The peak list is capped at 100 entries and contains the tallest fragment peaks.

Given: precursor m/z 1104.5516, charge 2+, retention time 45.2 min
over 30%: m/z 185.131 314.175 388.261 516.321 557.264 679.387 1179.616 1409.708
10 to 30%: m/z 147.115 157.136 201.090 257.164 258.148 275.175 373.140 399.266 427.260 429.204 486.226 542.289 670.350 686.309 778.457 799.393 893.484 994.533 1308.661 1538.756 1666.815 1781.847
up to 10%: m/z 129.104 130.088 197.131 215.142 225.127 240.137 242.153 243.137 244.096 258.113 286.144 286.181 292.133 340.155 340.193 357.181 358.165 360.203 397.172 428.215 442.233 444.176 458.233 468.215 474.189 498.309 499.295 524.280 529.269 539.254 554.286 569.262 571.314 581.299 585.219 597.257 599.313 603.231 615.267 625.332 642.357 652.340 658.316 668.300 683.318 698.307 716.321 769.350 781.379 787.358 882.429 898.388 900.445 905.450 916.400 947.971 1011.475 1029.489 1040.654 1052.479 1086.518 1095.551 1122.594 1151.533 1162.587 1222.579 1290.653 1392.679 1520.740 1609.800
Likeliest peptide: IAEIDGAETEGQTDVYQLQK
Confidence in the match: very high
PTMs: none; Error: +13.3 ppm; Intensity explained: 82%; Backbone bonds with an ion: 18 of 19; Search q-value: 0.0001; Organism: Brochothrix thermosphacta; Measured neutral mass: 2207.089 Da; Order not fixed by the main ion series: I1-A2
Ion assignments:
mz,ion
129.104,y1-18
130.088,y1-17
147.115,y1
157.136,a2
185.131,b2
201.090,int(AE)
215.142,int(EI-28)
225.127,int(EI-18)
242.153,int(QL)
243.137,int(EI)
244.096,int(DGA)
257.164,y2-18
258.113,int(GAE)
258.148,y2-17
275.175,y2
286.144,int(IDG)
286.181,a3
292.133,int(YQ)
314.175,b3
340.155,int(EID-18)
357.181,int(IDGA)
358.165,int(EID)
373.140,int(DGAE)
388.261,y3
399.266,a4
427.260,b4
429.204,int(AEID)
498.309,y4-18
499.295,y4-17
516.321,y4
524.280,b5-18
542.289,b5
571.314,a6
581.299,b6-18
599.313,b6
642.357,a7
652.340,b7-18
670.350,b7
679.387,y5
778.457,y6
781.379,b8-18
799.393,b8
882.429,b9-18
893.484,y7
900.445,b9
947.971,y17^2
994.533,y8
1011.475,b10-18
1029.489,b10
1086.518,b11
1095.551,precursor-18^2
1122.594,y9
1162.587,y10-17
1179.616,y10
1290.653,y11-18
1308.661,y11
1392.679,y12-17
1409.708,y12
1520.740,y13-18
1538.756,y13
1609.800,y14
1666.815,y15
1781.847,y16

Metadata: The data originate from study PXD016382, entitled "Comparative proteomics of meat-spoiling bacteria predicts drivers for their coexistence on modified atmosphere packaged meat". Proteins were subjected to digestion with trypsin. The instrument was Q Exactive HF-X, and the fragmentation method was HCD.